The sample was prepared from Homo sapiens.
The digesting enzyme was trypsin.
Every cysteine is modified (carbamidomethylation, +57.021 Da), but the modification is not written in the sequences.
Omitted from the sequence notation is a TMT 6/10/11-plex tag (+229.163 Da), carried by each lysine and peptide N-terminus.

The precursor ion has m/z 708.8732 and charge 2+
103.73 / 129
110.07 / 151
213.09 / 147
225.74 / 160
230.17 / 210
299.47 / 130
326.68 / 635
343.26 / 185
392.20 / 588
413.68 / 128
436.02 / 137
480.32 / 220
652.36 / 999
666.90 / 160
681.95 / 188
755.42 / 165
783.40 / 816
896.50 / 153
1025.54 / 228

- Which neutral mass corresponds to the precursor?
  M = (m/z − 1.00728) × 2 = 1415.732 Da.

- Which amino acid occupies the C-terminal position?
  It is leucine or isoleucine (L/I).

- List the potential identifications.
  LHGDMLEM[Oxidation]IL
Confidence in the match: near certain, 99%

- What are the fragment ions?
  * 110.07 = H immonium
* 230.17 = tag ion
* 343.26 = b1
* 392.20 = b5^2+
* 480.32 = b2
* 652.36 = b4
* 783.40 = b5
* 896.50 = b6
* 1025.54 = b7

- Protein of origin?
  Serine/threonine-protein kinase D1 (PRKD1, Q15139), residues 662 to 671 (shared; other genes: 2).

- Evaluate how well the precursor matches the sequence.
  By calculation the m/z is 708.8751, which means an error of -2.6 ppm.

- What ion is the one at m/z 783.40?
  The peak at m/z 783.40 is b5: the first 5 residues (LHGDM), charge 1+.

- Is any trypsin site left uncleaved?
  The peptide contains none.